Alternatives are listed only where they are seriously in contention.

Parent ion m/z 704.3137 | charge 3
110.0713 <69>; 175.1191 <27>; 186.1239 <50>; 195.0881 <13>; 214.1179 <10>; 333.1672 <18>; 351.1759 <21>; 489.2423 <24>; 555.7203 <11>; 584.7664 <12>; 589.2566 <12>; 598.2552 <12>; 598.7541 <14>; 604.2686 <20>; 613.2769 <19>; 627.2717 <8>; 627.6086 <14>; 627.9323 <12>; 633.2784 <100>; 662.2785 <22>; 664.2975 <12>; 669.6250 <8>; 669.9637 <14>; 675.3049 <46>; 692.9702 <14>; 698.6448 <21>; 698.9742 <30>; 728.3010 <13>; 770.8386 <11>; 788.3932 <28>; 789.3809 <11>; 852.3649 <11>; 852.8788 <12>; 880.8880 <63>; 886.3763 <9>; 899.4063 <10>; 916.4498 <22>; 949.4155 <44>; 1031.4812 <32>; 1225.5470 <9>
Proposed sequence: NVHGYWEGHDQLADQADR (secure)
Modified residues: none
Elemental formula: C90H127N29O31
Theoretical neutral mass: 2109.9253 Da
Cleavages seen: 13 of 17
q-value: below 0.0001
Order taken from the database: N1-V2, W6-E7, Q15-D17
Ions assigned:
110.0713 <69> = imm(H); 175.1191 <27> = y1+; 186.1239 <50> = a2+; 195.0881 <13> = int(HG); 214.1179 <10> = b2+; 333.1672 <18> = b3-H2O+; 351.1759 <21> = b3+; 489.2423 <24> = y4+; 555.7203 <11> = unassigned; 584.7664 <12> = y10++; 589.2566 <12> = unassigned; 598.2552 <12> = b10++; 598.7541 <14> = b10++ isotope; 604.2686 <20> = y5+; 613.2769 <19> = y11++; 627.2717 <8> = unassigned; 627.6086 <14> = unassigned; 627.9323 <12> = unassigned; 633.2784 <100> = y16+++; 662.2785 <22> = b11++; 664.2975 <12> = unassigned; 669.6250 <8> = unassigned; 669.9637 <14> = unassigned; 675.3049 <46> = y6+; 692.9702 <14> = unassigned; 698.6448 <21> = precursor-NH3+++; 698.9742 <30> = precursor-NH3+++ isotope; 728.3010 <13> = unassigned; 770.8386 <11> = y13++; 788.3932 <28> = y7+; 789.3809 <11> = unassigned; 852.3649 <11> = y14++; 852.8788 <12> = unassigned; 880.8880 <63> = y15++; 886.3763 <9> = b7+; 899.4063 <10> = y8-NH3+; 916.4498 <22> = y8+; 949.4155 <44> = y16++; 1031.4812 <32> = y9+; 1225.5470 <9> = y11+

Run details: The sample is from Scophthalmus maximus. Sample conditions: material: liver lipid droplets; time: 48 hours post-injection; treatment: PBS injection (control). Enzymatic digestion was performed using trypsin. Data were collected with HCD fragmentation on Q Exactive HF.